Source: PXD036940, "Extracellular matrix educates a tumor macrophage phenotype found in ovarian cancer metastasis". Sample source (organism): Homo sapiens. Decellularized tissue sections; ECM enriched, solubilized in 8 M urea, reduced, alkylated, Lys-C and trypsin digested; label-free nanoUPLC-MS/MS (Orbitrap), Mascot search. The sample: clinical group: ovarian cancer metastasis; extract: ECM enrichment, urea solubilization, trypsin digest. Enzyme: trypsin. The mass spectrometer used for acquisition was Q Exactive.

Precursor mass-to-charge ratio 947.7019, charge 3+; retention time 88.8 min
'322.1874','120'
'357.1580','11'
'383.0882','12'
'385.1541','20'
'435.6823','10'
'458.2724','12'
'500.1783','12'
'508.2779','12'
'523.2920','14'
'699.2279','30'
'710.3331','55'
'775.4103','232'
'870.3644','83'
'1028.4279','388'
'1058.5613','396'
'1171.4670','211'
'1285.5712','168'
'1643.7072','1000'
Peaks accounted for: y2 = 322.1874, y5 = 710.3331, y6 = 870.3644, y6(2+) = 435.6823, y8 = 1028.4279, y11 = 1285.5712, y14 = 1643.7072, y20(2+) = 1171.4670, b4 = 385.1541, b5 = 500.1783, a4 = 357.1580
Assignment: C[Pyro-carbamidomethyl]GALDGPC[Carbamidomethyl]SC[Carbamidomethyl]HPTC[Carbamidomethyl]SGLGTC[Carbamidomethyl]C[Carbamidomethyl]LDFR (less likely)